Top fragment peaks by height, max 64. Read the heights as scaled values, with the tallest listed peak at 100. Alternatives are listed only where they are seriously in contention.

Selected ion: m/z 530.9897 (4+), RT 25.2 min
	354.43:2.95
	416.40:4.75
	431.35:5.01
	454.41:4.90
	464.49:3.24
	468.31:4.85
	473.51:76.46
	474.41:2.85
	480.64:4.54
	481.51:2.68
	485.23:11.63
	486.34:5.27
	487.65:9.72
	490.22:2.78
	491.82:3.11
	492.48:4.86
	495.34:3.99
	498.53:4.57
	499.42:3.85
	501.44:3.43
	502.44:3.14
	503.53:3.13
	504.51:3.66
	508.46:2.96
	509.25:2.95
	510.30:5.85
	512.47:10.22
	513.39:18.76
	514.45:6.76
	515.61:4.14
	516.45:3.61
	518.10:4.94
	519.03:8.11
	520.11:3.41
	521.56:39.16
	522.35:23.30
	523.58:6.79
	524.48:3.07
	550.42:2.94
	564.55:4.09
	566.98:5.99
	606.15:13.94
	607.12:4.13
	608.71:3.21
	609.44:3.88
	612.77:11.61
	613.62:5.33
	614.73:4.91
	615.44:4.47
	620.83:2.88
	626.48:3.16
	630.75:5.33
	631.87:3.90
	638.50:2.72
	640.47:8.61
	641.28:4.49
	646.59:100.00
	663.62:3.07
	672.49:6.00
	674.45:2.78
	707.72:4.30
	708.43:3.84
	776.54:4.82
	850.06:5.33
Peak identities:
* 521.56 = y8++
* 612.77 = y15+++
* 646.59 = y16+++ +T
* 640.47 = y16-H2O+++
Shortlist: {"AITHFHADEGHEETDQQR": "confident"}
PTMs: none
Theoretical neutral mass: 2119.9308 Da
Precursor error: -0.5 ppm
Explained intensity: 29%
Bonds covered: 3 of 17
Source protein: Multiple coagulation factor deficiency protein 2-like protein (CGI_10021706, K1RKB9)
Residues: 365-382
Organism: Magallana gigas
Order not shown by the fragments: A1-I2, H4-G10, H11-R18

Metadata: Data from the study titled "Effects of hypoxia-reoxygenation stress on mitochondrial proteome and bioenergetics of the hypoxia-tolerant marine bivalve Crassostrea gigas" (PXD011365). Sample from Magallana gigas. Conditions of this sample: material: gill mitochondria; extract: phosphoprotein-enriched mitochondrial proteins. The digestion used trypsin. Fragmentation method: CID. Fragments were measured at unit resolution, so match them within 0.5 m/z.